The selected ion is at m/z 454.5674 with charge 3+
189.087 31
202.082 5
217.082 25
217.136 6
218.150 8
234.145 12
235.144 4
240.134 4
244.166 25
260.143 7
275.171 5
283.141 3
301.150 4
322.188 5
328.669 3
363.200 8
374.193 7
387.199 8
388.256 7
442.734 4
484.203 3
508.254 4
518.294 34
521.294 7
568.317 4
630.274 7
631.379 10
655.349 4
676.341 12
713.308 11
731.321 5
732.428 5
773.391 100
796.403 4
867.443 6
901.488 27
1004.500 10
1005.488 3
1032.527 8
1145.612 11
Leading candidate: SELMKPNAQSTR
Assignment confidence: 0.95
Lower-ranked matches: n/a
Theoretical neutral mass: 1360.6769 Da
Precursor error: +2.5 ppm
Intensity explained: 54%
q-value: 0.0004
Source protein: SED5-binding protein 3 (SFB3, P38810)
Position in protein: 702-713
Observed mass: 1360.680 Da
Order not fixed by the main ion series: S1-E2, N7-Q9, S10-R12
Peak identities: a2 = 189.087, b2 = 217.082, int MK = 260.143, int PNA = 283.141, y3 = 363.200, y7²⁺ = 387.199, y8-NH3²⁺ = 442.734, y9-NH3²⁺ = 508.254, y6 = 676.341, y7 = 773.391, y8 = 901.488, y9 = 1032.527, y10 = 1145.612
Probably mixed in: KEENETISNVAK, 3+, precursor 454.57. Ions: y2 = 218.150, y5 = 518.294, b5 = 630.274, y6 = 631.379, b6 = 731.321, y7 = 732.428

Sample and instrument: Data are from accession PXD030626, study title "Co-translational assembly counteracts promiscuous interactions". The sample was prepared from Saccharomyces cerevisiae. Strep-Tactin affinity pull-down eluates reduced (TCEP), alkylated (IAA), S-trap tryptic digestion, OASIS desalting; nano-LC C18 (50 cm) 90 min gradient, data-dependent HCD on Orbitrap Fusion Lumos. Experimental condition: material: affinity pull-down eluate. The enzyme used for digestion was trypsin. Which instrument? Orbitrap Fusion Lumos. These are deconvoluted peaks, so an ion of higher charge, the precursor included, can appear at its 1+ m/z.